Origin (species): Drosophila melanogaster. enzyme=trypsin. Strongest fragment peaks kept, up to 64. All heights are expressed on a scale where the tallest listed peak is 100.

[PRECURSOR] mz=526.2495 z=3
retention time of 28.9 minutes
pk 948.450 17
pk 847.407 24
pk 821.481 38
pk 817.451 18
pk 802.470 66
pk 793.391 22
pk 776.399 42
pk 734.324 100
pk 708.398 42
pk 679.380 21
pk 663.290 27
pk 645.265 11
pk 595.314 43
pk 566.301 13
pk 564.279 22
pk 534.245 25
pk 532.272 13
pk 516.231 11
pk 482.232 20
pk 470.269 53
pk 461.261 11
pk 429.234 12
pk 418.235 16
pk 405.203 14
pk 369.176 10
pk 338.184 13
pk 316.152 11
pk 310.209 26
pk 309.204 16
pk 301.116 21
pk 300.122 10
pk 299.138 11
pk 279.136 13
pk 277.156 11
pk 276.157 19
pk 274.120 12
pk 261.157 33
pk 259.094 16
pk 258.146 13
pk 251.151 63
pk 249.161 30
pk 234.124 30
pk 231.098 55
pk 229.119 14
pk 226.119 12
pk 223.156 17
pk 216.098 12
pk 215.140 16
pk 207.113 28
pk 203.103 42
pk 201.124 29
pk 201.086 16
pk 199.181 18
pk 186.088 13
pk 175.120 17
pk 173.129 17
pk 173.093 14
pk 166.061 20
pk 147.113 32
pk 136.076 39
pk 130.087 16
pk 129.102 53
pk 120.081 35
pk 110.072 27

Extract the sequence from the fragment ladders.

Given a precursor m/z of 526.2495 and a charge of 3+, the neutral mass equals 1575.727 Da.

The y series goes from the C-terminus, and its starting value is water plus a proton (19.018):
y1 147.113: +128.095 = K
y2 276.157: +129.044 = E
y3 405.203: +129.046 = E
y4 534.245: +129.042 = E
y5 663.290: +129.045 = E
y6 734.324: +71.034 = A
y7 847.407: +113.083 = L/I
y8 948.450: +101.043 = T
The gap from the last y ion to the whole peptide (MH+) is 628.28, which corresponds to an unassigned stretch

b series, reading in from the N-terminus, initial value a proton (1.007):
b2 186.088: +185.081 = a gap consistent with A + N, or G + Q
b3 301.116: +115.028 = D

Joining the ladders at b 301.116 and y 948.450: 328.18 = an unassigned stretch

Partial sequence: {185.081}D{328.18}TLAEEEEK. L is written for L/I.

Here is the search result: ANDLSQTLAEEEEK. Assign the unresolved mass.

- AN: calculated 185.080, observed 185.081
- LSQ: calculated 328.175, observed 328.18
The peptide's calculated mass is 1575.726 Da.

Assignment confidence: near certain
Ions assigned: 734.324 [y6], 129.102 [y1-18], 203.103 [y3^2+], 147.113 [y1], 663.290 [y5], 534.245 [y4], 847.407 [y7], 301.116 [b3], 276.157 [y2], 948.450 [y8], 130.087 [y1-17], 405.203 [y3], 258.146 [y2-18], 186.088 [b2], 316.152 [int. DLS], 516.231 [y4-18]